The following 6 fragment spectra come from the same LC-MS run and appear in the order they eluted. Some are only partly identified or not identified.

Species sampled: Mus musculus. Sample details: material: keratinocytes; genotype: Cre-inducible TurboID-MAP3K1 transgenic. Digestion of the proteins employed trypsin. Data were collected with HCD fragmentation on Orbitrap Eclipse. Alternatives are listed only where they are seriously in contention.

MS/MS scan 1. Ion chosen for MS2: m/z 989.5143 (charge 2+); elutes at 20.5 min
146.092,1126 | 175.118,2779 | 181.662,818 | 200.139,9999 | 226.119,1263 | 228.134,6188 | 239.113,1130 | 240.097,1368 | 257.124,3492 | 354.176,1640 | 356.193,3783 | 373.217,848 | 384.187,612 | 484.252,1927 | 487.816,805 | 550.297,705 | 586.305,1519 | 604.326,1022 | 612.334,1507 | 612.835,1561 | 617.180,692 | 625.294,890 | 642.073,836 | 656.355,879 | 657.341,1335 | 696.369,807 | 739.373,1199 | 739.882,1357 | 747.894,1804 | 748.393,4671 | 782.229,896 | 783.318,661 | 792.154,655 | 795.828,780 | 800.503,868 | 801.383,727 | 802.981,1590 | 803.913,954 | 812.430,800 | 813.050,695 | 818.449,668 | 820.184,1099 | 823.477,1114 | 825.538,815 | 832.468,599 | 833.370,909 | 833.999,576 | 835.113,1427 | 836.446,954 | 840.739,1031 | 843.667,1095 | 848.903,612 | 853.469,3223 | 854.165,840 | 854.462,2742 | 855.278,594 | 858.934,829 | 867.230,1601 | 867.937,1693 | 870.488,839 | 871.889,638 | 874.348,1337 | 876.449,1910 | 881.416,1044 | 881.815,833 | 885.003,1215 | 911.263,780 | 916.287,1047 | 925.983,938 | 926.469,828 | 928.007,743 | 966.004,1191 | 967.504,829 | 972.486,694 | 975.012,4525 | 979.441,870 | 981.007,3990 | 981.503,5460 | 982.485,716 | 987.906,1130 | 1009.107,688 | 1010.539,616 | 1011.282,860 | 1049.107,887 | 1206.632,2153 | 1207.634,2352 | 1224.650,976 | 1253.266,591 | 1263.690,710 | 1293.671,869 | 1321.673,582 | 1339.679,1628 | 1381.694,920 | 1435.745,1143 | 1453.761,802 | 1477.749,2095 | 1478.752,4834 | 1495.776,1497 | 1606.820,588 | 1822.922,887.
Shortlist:
1. [+57.0215]-AVQQPSSPQQPVAGSQRR: tentative
Marked peaks:
- y1, 175.118
- a2, 200.139
- b2, 228.134
- QQP internal, 354.176
- b3, 356.193
- b4, 484.252
- PQQPV internal, 550.297
- y5-NH3, 586.305
- y11²⁺, 612.334
- y11²⁺+i, 612.835
- PSSPQQ internal, 625.294
- y6-H2O, 656.355
- y6-NH3, 657.341
- y14-NH3²⁺, 739.373
- y14-NH3²⁺+i, 739.882
- y14²⁺, 747.894
- y8-NH3, 853.469
- y8, 870.488
- parent-NH3²⁺, 981.007
- parent-NH3²⁺+i, 981.503
- y11-NH3, 1206.632
- y11-NH3+i, 1207.634
- y12-NH3, 1293.671
- y14-NH3, 1477.749

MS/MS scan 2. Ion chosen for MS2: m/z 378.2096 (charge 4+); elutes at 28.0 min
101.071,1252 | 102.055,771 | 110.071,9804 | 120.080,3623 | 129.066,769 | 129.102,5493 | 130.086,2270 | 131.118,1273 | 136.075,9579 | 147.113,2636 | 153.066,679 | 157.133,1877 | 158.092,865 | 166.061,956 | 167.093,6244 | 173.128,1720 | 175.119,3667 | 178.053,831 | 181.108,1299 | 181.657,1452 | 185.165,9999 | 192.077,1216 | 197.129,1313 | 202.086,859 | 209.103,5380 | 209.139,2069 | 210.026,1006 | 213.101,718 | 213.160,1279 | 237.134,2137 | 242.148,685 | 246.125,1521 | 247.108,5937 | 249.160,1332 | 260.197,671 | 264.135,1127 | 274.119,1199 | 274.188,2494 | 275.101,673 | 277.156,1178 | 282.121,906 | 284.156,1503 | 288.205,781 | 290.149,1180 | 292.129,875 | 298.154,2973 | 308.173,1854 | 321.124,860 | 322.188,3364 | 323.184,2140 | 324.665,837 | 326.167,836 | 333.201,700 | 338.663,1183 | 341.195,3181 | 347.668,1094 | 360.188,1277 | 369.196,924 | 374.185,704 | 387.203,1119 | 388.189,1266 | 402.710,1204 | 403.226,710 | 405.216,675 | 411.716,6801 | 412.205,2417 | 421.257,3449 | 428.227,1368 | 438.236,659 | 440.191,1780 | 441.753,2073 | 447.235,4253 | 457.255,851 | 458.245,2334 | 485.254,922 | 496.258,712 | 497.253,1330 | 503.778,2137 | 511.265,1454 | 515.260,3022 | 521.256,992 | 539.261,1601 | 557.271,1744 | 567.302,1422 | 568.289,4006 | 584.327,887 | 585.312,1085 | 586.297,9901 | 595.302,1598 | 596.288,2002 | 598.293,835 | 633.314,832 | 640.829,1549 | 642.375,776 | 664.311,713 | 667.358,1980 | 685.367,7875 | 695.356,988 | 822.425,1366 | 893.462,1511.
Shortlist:
1. VIQYLAHVASSH[+57.0215]K: good
Marked peaks:
- immonium Q, 101.071
- immonium H, 110.071
- y1-H2O, 129.102
- y1-NH3, 130.086
- immonium Y, 136.075
- y1, 147.113
- AH-CO internal, 181.108
- a2, 185.165
- AH internal, 209.103
- HV-CO internal, 209.139
- b2, 213.160
- HV internal, 237.134
- YL-CO internal, 249.160
- QY-CO internal, 264.135
- YL internal, 277.156
- SH[+57.0215] internal, 282.121
- QY internal, 292.129
- AHV internal, 308.173
- LAH internal, 322.188
- y2-H2O, 323.184
- y2, 341.195
- y7-H2O²⁺, 402.710
- IQY internal, 405.216
- y7²⁺, 411.716
- LAHV internal, 421.257
- y3, 428.227
- ASSH[+57.0215] internal, 440.191
- y8²⁺, 447.235
- YLAH internal, 485.254
- y4-H2O, 497.253
- y9²⁺, 503.778
- y4, 515.260
- y5-H2O, 568.289
- y5, 586.297
- y11-NH3²⁺, 640.829
- y6-H2O, 667.358
- y6, 685.367
- y7, 822.425
- y8, 893.462

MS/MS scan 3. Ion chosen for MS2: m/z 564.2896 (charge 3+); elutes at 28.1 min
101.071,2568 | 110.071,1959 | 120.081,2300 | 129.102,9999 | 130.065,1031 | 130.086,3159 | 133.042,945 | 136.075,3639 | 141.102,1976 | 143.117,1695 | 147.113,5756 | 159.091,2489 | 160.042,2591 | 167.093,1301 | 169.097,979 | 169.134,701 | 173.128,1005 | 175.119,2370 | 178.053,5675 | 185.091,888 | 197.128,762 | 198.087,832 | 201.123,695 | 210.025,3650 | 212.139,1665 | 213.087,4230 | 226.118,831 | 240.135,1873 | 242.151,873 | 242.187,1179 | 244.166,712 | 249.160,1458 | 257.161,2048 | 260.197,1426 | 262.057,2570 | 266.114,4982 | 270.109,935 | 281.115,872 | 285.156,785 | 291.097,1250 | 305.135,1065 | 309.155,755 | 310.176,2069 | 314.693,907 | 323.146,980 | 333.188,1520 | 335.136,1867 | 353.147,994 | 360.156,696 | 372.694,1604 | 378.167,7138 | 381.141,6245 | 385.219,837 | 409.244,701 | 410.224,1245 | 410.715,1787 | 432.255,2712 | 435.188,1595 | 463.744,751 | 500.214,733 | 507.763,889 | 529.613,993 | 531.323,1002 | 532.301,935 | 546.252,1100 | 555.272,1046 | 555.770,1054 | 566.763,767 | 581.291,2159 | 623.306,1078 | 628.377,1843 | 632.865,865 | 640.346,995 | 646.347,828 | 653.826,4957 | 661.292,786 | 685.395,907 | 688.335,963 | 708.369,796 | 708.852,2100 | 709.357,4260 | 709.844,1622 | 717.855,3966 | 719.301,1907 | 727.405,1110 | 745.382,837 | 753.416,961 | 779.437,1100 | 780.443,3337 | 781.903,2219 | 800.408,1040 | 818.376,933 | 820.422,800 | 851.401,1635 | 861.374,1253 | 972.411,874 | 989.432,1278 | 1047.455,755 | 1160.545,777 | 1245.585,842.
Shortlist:
1. [+57.0215]-AKQPYREDAEWLK: fair
2. AK[+57.0215]QPYREDAEWLK: speculative
Same sequence; the site is what is uncertain.
Marked peaks for the leading candidate:
- a1, 101.071
- b2-H2O²⁺, 120.081
- y1-H2O, 129.102
- y1-NH3, 130.086
- immonium Y, 136.075
- y1, 147.113
- immonium W, 159.091
- b2-NH3, 240.135
- y2-H2O, 242.187
- b2, 257.161
- y2, 260.197
- b3, 385.219
- y10²⁺, 653.826
- PYRED internal, 661.292
- y11-H2O²⁺, 708.852
- y11²⁺, 717.855
- y12²⁺, 781.903
- b10, 1245.585

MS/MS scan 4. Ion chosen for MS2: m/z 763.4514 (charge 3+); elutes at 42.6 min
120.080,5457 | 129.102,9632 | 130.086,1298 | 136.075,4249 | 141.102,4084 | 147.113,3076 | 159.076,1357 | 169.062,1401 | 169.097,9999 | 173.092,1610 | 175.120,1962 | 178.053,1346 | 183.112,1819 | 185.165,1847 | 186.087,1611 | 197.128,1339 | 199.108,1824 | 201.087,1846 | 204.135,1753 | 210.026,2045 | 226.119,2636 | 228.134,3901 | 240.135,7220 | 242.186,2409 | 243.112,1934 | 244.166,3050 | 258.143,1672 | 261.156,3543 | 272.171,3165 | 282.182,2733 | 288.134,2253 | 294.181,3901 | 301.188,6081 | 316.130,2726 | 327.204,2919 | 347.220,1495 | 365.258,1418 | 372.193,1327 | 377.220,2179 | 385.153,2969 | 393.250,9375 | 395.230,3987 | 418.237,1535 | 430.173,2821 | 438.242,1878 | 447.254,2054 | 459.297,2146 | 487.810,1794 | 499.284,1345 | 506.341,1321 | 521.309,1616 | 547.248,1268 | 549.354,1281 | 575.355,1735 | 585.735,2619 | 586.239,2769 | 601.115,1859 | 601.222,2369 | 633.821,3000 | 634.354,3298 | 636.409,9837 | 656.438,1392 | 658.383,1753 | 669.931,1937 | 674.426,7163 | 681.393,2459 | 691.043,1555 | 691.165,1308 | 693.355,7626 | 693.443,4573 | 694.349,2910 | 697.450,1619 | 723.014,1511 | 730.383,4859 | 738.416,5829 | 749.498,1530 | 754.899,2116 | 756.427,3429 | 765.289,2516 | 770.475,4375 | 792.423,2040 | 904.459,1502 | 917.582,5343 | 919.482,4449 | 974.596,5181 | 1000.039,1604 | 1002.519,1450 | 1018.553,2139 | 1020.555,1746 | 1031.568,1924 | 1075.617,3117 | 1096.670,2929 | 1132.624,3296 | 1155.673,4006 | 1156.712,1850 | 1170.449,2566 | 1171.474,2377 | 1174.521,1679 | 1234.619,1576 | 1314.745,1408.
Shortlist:
1. LKAE[+57.0215]PAAPPVTPAAPALPPVVPK: speculative
2. [+57.0215]-LKAEPAAPPVTPAAPALPPVVPK: speculative
Same sequence; the site is what is uncertain.
Marked peaks for the leading candidate:
- y1-H2O, 129.102
- y1-NH3, 130.086
- y1, 147.113
- b2, 242.186
- y2, 244.166
- b8²⁺, 418.237
- y9²⁺, 459.297
- b4, 499.284
- y6, 636.409
- b7, 738.416
- y7, 749.498
- y9, 917.582
- b11, 1132.624
- y12, 1156.712

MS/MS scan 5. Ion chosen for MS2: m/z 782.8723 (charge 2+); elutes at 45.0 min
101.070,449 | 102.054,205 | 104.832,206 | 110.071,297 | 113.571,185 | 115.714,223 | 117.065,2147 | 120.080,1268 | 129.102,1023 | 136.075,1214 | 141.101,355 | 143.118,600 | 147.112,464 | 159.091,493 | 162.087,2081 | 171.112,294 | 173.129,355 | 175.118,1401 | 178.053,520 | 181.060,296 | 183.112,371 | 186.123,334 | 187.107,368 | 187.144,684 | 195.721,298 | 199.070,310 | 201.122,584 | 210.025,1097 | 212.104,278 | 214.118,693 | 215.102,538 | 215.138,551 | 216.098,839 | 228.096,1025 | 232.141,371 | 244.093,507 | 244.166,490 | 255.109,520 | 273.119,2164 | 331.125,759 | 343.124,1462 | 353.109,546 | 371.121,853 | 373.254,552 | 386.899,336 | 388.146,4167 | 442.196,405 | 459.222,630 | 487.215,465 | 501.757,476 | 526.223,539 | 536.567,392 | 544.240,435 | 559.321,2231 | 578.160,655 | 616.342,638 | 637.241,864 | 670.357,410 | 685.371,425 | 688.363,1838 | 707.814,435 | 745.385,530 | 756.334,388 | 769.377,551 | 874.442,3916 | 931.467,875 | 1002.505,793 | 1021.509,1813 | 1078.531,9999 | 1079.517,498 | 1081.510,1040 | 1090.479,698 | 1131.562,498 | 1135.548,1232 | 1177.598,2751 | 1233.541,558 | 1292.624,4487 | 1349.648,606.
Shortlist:
1. [+57.0215]-SQDVGFWEGEVVR: fair
Marked peaks:
- immonium Q, 101.070
- immonium E, 102.054
- a1, 117.065
- immonium F, 120.080
- immonium W, 159.091
- y1, 175.118
- DV-CO internal, 187.107
- DV internal, 215.102
- QD-CO internal, 216.098
- QD internal, 244.093
- b2-H2O, 255.109
- b2, 273.119
- b3-NH3, 371.121
- y3, 373.254
- b3, 388.146
- a4, 459.222
- b4, 487.215
- b5-H2O, 526.223
- b5, 544.240
- y5, 559.321
- y6-H2O, 670.357
- y6, 688.363
- y7, 874.442
- y8, 1021.509
- y9, 1078.531
- y10, 1177.598
- y11, 1292.624

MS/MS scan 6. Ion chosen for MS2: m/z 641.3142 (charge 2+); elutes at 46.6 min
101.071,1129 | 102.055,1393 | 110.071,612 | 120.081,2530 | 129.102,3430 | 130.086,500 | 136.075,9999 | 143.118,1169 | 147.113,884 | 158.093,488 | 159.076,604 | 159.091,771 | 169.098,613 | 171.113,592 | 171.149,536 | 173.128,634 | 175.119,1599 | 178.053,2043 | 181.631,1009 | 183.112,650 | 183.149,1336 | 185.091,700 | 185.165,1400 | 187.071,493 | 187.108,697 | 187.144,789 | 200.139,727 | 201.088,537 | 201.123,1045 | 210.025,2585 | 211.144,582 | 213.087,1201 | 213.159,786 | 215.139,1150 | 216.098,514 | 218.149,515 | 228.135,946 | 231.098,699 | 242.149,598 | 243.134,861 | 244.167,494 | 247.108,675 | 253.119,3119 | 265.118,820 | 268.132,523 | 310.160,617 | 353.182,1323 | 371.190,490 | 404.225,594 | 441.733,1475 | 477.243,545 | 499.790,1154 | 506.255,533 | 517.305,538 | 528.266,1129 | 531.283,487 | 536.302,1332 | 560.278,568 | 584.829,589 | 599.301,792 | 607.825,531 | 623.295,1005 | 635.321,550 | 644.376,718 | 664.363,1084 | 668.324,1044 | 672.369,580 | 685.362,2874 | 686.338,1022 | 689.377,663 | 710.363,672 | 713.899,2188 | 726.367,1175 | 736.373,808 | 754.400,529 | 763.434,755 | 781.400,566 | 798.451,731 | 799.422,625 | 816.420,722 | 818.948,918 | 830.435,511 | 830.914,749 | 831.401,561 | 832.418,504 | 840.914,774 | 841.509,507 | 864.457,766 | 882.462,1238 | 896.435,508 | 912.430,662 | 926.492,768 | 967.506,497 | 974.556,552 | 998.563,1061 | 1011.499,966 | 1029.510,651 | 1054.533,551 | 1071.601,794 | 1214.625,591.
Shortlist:
1. [+27.9949]-EKLEASITEYA: fair
2. EK[+27.9949]LEASITEYA: speculative
Same sequence; the site is what is uncertain.
Marked peaks for the leading candidate:
- immonium E, 102.055
- immonium Y, 136.075
- y2, 253.119
- b2-H2O, 268.132
- b8-H2O²⁺, 441.733
- b9-H2O²⁺, 506.255
- b4, 528.266
- b5, 599.301
- b6-H2O, 668.324
- b6, 686.338
- b7-H2O, 781.400
- b7, 799.422
- b8-H2O, 882.462
- b9-H2O, 1011.499
- b9, 1029.510